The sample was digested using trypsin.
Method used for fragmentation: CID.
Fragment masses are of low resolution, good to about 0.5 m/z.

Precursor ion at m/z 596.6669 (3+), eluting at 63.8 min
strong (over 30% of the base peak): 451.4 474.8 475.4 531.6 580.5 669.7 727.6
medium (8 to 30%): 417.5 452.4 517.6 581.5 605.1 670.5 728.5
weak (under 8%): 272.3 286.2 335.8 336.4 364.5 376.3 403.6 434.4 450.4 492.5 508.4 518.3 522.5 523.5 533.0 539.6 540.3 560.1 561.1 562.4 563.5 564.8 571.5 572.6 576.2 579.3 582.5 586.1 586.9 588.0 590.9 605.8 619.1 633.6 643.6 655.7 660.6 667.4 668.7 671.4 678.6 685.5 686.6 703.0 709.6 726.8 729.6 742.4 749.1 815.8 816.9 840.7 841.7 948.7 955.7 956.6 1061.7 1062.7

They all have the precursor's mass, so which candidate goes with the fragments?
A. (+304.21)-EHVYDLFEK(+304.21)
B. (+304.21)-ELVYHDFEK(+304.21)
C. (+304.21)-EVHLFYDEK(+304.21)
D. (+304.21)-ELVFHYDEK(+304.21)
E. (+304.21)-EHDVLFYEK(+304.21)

Final answer: A, (+304.21)-EHVYDLFEK(+304.21). Matched b and y ions: 19 for A, 10 for B, 9 for C, 6 for D and 9 for E.

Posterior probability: 99%
Annotated peaks:
286.2 → b2++
335.8 → b3++
417.5 → b4++
451.4 → y1+
452.4 → y1+ isotope
474.8 → b5++
522.5 → b6-H2O++
531.6 → b6++
560.1 → y6++
562.4 → y2-H2O+
563.5 → y2-H2O+ isotope
571.5 → b2+
572.6 → b2+ isotope
580.5 → y2+
581.5 → y2+ isotope
605.1 → b7++
660.6 → b8-H2O++
669.7 → b8++
727.6 → y3+
728.5 → y3+ isotope
840.7 → y4+
841.7 → y4+ isotope
948.7 → b5+
955.7 → y5+
956.6 → y5+ isotope